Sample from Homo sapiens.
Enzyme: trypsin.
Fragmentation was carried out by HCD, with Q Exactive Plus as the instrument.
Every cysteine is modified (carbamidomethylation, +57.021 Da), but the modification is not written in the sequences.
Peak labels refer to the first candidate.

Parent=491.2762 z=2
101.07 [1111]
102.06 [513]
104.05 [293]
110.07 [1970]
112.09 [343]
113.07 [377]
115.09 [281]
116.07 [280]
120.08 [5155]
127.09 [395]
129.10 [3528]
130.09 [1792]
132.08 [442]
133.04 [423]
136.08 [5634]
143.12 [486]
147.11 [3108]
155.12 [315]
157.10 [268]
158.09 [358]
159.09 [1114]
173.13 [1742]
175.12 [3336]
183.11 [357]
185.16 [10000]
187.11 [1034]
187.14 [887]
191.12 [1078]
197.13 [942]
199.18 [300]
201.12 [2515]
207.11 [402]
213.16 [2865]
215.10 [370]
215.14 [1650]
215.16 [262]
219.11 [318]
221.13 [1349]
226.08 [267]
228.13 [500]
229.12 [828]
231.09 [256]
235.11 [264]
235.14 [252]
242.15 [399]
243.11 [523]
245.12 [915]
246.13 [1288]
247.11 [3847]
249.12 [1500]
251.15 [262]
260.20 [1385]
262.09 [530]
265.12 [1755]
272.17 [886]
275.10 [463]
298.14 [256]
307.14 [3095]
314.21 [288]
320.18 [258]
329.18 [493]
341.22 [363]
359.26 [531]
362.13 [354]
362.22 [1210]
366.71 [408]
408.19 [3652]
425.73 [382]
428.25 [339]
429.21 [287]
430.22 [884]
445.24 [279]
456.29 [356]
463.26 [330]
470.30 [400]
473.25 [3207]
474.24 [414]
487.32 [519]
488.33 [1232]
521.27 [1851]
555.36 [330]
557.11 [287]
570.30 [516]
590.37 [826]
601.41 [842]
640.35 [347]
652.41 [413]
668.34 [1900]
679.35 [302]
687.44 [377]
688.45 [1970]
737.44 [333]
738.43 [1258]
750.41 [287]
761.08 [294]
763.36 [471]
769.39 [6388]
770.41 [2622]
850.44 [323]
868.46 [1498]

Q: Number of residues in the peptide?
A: A total of 8 residues.

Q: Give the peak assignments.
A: {"y1 +K": 147.11, "y2 +C": 307.14, "y3 +T": 408.19, "y4 +L": 521.27, "y5 +F": 668.34, "y6 +T": 769.39, "y7 +V": 868.46, "b2 +IV": 213.16, "b3 +T": 314.21, "y1-H2O": 129.10, "y1-NH3": 130.09, "y7-H2O++": 425.73, "a2": 185.16, "internal TFLT": 463.26, "immonium F": 120.08, "immonium C(cam)": 133.04}

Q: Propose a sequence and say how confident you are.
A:
1. IVTFLTCK (prob. 99%)